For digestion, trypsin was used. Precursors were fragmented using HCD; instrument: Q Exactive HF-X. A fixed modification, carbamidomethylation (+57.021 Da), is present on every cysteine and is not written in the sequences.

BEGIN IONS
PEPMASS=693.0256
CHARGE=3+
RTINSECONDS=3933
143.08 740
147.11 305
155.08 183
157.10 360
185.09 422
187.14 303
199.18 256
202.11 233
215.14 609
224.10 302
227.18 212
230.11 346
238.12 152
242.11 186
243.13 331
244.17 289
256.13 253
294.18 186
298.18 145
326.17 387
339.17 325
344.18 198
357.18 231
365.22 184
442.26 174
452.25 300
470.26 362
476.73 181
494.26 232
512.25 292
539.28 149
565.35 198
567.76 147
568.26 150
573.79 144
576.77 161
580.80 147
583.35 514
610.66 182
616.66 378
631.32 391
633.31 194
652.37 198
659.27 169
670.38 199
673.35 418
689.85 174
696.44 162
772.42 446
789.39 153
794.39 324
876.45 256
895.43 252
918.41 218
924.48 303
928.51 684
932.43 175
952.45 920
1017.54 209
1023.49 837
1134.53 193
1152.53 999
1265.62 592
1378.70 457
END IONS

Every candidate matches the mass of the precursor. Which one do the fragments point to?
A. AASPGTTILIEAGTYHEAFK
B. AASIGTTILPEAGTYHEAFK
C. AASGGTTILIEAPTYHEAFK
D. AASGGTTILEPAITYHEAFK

A, that is, AASPGTTILIEAGTYHEAFK. Matches among the b and y ions: 20 for A, 16 for B, 11 for C and 11 for D.

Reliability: 0.99
Fragment ions: y10 at 1152.53, y8 at 952.45, y9 at 1023.49, b2 at 143.08, int(TI) at 215.14, y11 at 1265.62, int(PGTTIL) at 583.35, y12 at 1378.70, int(SP) at 185.09, y5 at 631.32, y17^3+ at 616.66, int(PGTTI) at 470.26, int(SP-CO) at 157.10, b3 at 230.11, int(IE) at 243.13, y6 at 794.39, y1 at 147.11, int(TI-CO) at 187.14, y17^2+ at 924.48, int(SPG-H2O) at 224.10, y9^2+ at 512.25, int(IL-CO) at 199.18, int(ASP) at 256.13, y7 at 895.43, y4 at 494.26, int(PGTT) at 357.18, int(IL) at 227.18, y11^2+ at 633.31, y10-H2O at 1134.53, y2 at 294.18, int(SPG) at 242.11, y3 at 365.22, int(PG) at 155.08, y8^2+ at 476.73, y12^2+ at 689.85, y10^2+ at 576.77, int(ASP-H2O) at 238.12, y10-H2O^2+ isotope at 568.26, y10-H2O^2+ at 567.76